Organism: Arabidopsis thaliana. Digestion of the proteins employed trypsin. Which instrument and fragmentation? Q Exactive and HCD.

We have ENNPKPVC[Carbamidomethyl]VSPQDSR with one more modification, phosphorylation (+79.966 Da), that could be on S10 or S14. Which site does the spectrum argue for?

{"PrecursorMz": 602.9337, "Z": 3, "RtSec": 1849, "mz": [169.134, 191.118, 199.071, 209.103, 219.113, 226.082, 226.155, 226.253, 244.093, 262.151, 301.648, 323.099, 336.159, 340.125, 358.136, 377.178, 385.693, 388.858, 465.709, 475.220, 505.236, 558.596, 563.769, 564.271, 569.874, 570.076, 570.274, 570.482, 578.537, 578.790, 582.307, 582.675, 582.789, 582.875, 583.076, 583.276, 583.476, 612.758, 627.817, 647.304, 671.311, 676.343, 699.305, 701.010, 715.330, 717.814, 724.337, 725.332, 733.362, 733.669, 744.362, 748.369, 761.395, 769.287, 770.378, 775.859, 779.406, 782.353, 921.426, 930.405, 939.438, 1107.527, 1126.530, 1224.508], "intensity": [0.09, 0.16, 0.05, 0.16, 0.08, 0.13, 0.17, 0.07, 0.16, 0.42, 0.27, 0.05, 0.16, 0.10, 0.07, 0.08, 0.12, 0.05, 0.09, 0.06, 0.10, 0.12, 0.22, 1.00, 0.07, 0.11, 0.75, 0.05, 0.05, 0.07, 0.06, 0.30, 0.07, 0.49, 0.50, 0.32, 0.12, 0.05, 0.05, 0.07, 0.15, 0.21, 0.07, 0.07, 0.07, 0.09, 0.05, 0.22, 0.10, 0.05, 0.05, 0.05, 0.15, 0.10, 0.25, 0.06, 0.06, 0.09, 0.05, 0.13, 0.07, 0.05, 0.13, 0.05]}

Agreement with y2 at 262.151, y5(2+) at 301.648 and y4 at 505.236 is found for S10 but not for S14. The modification is located at S10, i.e. ENNPKPVC[Carbamidomethyl]VS[Phospho]PQDSR.

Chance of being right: 99%
Assignments: 226.082 = b2-H2O | 226.155 = internal PK | 244.093 = b2 | 262.151 = y2 | 301.648 = y5(2+) | 336.159 = y6-H3PO4(2+) | 340.125 = b3-H2O | 358.136 = b3 | 377.178 = y3 | 385.693 = y7-H3PO4(2+) | 465.709 = y8-H3PO4(2+) | 505.236 = y4 | 563.769 = y10-H3PO4(2+) | 570.274 = precursor-H3PO4(3+) | 582.307 = internal PKPVC[Carbamidomethyl] | 612.758 = y10(2+) | 627.817 = y11-H3PO4(2+) | 671.311 = y6-H3PO4 | 676.343 = y12-H3PO4(2+) | 724.337 = b13-H3PO4(2+) | 725.332 = y12(2+) | 733.362 = y13-H3PO4(2+) | 761.395 = b7-H2O | 769.287 = y6 | 770.378 = y7-H3PO4 | 779.406 = b7 | 782.353 = y13(2+) | 921.426 = b8-H2O | 930.405 = y8-H3PO4 | 939.438 = b8 | 1107.527 = b10-H3PO4 | 1126.530 = y10-H3PO4 | 1224.508 = y10